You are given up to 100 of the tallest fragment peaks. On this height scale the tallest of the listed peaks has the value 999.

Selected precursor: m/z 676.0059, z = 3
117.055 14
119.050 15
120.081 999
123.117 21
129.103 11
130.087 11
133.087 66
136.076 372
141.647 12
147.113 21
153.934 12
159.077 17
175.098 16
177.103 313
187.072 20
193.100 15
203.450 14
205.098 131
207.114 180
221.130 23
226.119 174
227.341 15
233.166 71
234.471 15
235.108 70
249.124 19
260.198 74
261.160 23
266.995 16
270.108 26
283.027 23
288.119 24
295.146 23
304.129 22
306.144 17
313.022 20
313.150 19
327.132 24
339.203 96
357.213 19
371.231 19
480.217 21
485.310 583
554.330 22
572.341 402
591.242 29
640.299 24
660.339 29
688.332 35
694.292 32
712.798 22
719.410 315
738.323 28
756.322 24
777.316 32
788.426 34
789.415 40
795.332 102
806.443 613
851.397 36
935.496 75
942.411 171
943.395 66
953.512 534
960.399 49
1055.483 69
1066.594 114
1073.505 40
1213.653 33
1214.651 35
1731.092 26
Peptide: GFYGTGETFLFSFSPQLK [99%]
Chemical formula: C98H136N20O27
Monoisotopic mass: 2024.9884 Da
Precursor mass error: +3.7 ppm
From protein: TLD domain-containing protein 2 (TLDC2, A0PJX2)
Protein positions: 129-146
Species: Homo sapiens
Order not fixed by the main ion series: G1-F2, Y3-T8, P15-Q16
Fragment matches:
120.081  imm. F
806.443  y7
485.310  y4
953.512  y8
572.341  y5
136.076  imm. Y
719.410  y6
177.103  a2
207.114  int(FS-CO)
226.119  int(PQ)
942.411  b9-H2O
205.098  b2
1066.594  y9
795.332  b8-H2O
339.203  int(PQL)
935.496  y8-H2O
260.198  y2
233.166  int(FL-CO)
235.108  int(FS)
1055.483  b10-H2O
789.415  y7-NH3
1073.505  b10
1214.651  y10 M+1
788.426  y7-H2O
1213.653  y10
694.292  b7-H2O
270.108  int(TGE-H2O)
288.119  int(TGE)
221.130  int(TF-CO)
261.160  int(FL)
554.330  y5-H2O
147.113  y1
187.072  int(GE)
313.150  int(SPQ)
249.124  int(TF)
371.231  y3-NH3
159.077  int(GT)
130.087  y1-NH3
129.103  y1-H2O

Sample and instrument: The biological source of the sample is Homo sapiens. Digested with trypsin. Fragmentation used: HCD.